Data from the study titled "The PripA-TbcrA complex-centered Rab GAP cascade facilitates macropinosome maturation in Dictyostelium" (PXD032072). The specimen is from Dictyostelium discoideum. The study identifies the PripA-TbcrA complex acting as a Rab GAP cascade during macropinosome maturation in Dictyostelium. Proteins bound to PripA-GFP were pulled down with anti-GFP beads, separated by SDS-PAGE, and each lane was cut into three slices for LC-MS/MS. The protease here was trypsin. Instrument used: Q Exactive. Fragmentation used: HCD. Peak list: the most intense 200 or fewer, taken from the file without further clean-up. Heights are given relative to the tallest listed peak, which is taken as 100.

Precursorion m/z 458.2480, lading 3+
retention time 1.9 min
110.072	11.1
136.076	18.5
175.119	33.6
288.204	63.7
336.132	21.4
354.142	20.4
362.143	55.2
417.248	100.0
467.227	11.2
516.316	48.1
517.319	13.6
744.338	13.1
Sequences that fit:
* ESHLYNLVEIR - 0.99
PTMs: none
Formula: C61H97N17O19
Error: +5.5 ppm
Share of listed intensity explained: 87%
Bonds covered: 7 of 10
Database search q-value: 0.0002
Organism: Dictyostelium discoideum
Identified fragments: 175.119 y1 | 288.204 y2 | 417.248 y3 | 516.316 y4 | 354.142 b3 | 467.227 b4 | 744.338 b6 | 336.132 b3-H2O | 110.072 immonium H | 136.076 immonium Y | 517.319 y4 iso1